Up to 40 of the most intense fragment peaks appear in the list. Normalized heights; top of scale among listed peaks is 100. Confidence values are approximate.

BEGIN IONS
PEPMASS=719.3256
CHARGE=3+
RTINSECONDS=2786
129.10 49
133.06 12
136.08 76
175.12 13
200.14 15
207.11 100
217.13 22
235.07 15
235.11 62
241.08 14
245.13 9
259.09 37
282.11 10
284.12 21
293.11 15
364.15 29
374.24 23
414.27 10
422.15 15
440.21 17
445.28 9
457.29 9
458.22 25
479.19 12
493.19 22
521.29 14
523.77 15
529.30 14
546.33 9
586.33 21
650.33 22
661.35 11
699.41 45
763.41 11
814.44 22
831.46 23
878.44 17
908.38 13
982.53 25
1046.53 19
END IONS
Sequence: DSPFSM(ox)ISNDPADIEAM(ox)KR
Assignment confidence: 90%
Other contenders: none
PTMs: oxidation on M6 and oxidation on M17 | Calculated monoisotopic mass: 2154.9562 Da | Precursor mass error: -0.6 ppm | Share of listed intensity explained: 21% | Residues the ladder does not order: D1-D10, P11-A12, A16-K18
Explained peaks:
mz,ion
175.12,y1
521.29,y4
650.33,y5
763.41,y6
878.44,y7
1046.53,y9
523.77,y9^2+
457.29,y4-CH4SO
586.33,y5-CH4SO
814.44,y7-CH4SO
982.53,y9-CH4SO
282.11,b3-H2O

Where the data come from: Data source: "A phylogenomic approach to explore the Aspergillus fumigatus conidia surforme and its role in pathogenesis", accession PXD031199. The proteins underwent trypsin digestion. The measurements were made on Q Exactive HF.